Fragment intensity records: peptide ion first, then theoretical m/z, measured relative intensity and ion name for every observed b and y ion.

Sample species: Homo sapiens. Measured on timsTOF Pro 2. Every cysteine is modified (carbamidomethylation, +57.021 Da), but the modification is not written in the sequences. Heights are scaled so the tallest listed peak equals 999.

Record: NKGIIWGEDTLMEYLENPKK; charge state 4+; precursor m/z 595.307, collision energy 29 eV
372.261,"134" [y3]
413.251,"943" [b4]
486.303,"471" [y4]
526.335,"134" [b5]
576.292,"999" [y9^2]
615.346,"324" [y5]
712.414,"485" [b6]
728.430,"331" [y6]
740.871,"77" [y12^2]
769.436,"373" [b7]
891.493,"63" [y7]
926.943,"929" [y15^2]
1020.536,"345" [y8]
1151.577,"535" [y9]
1264.661,"556" [y10]

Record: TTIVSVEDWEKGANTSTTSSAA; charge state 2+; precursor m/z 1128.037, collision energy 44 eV
335.156,"999" [y4]
436.204,"508" [y5]
624.284,"657" [y7]
730.398,"727" [b7]
845.425,"535" [b8]

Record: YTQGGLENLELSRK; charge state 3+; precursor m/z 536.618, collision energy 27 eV
430.253,"766" [y7^2]
503.330,"583" [y4]
507.220,"146" [b5]
551.317,"824" [y9^2]
579.828,"649" [y10^2]
608.338,"999" [y11^2]
620.304,"656" [b6]
632.373,"569" [y5]
672.367,"962" [y12^2]
722.891,"861" [y13^2]
745.457,"350" [y6]
859.500,"554" [y7]
863.389,"627" [b8]
988.542,"766" [y8]
1158.648,"138" [y10]
1215.669,"190" [y11]

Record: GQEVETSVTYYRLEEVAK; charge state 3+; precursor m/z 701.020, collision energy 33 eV
315.130,"476" [b3]
317.218,"312" [y3]
414.198,"271" [b4]
446.261,"278" [y4]
543.241,"258" [b5]
585.811,"386" [y9^2]
636.335,"349" [y10^2]
644.289,"251" [b6]
685.869,"345" [y11^2]
688.388,"188" [y6]
729.385,"402" [y12^2]
731.321,"372" [b7]
779.909,"999" [y13^2]
844.430,"925" [y14^2]
844.489,"74" [y7]
893.965,"566" [y15^2]
958.486,"731" [y16^2]
1007.552,"191" [y8]
1170.615,"302" [y9]
1271.663,"198" [y10]
1413.664,"104" [b12]

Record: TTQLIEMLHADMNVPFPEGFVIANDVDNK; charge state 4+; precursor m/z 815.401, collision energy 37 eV
331.161,"837" [b3]
376.183,"542" [y3]
444.245,"879" [b4]
444.725,"978" [y8^2]
475.251,"886" [y4]
590.278,"471" [y5]
627.313,"626" [b11^2]
686.372,"373" [b6]
692.834,"492" [b12^2]
704.321,"514" [y6]
709.352,"999" [y13^2]
749.855,"859" [b13^2]
775.358,"598" [y7]
782.886,"443" [y14^2]
799.389,"633" [b14^2]
817.412,"520" [b7]
831.412,"654" [y15^2]
847.916,"443" [b15^2]
888.442,"879" [y8]
921.450,"471" [b16^2]
930.496,"739" [b8]
987.511,"816" [y9]
1096.520,"879" [y20^2]
1134.579,"218" [y10]
1136.542,"703" [b20^2]
1191.600,"422" [y11]
1253.620,"528" [b11]
1320.643,"98" [y12]
1351.633,"436" [y24^2]
1498.703,"176" [b13]
1499.720,"436" [b27^2]
1597.771,"84" [b14]